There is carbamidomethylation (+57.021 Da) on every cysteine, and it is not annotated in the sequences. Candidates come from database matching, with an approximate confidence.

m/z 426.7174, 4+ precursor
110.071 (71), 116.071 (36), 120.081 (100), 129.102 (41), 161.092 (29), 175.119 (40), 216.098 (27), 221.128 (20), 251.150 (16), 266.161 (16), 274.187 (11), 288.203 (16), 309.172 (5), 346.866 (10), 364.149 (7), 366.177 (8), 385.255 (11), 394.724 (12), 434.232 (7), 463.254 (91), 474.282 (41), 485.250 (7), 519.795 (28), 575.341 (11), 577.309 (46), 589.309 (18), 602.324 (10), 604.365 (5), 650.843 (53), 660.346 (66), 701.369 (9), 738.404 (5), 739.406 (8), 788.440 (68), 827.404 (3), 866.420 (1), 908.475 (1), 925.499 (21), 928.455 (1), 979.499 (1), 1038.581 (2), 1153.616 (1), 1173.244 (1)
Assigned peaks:
imm. H	110.071
imm. F	120.081
y(1)	175.119
b(2)	216.098
IH internal	251.150
HK internal	266.161
y(2)	288.203
y(7)+++	309.172
y(8)+++	346.866
TFD internal	364.149
DIH internal	366.177
y(6)++	394.724
y(10)+++	434.232
y(7)++	463.254
y(3)	474.282
y(8)++	519.795
y(9)++	577.309
y(4)	589.309
y(10)++	650.843
y(5)	660.346
y(11)++	701.369
y(6)	788.440
y(7)-NH3	908.475
y(7)	925.499
y(8)	1038.581
y(9)	1153.616
Possible identities:
  SQSTFDIHKADWIR | 0.99
Molecular formula: C76H114N22O23
Calculated monoisotopic mass: 1702.8427 Da
Share of listed intensity explained: 79%
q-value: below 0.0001
Protein match: Chromodomain-helicase-DNA-binding protein 8 (CHD8, Q9HCK8)
Location: 1540-1553
Taxon: Homo sapiens

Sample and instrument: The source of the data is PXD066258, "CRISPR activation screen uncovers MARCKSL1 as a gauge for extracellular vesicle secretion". Organism(s): Homo sapiens. TurboID streptavidin pull-down gel bands; reduction, alkylation, in-gel trypsin digestion. Cleaved with trypsin. Fragmentation = HCD.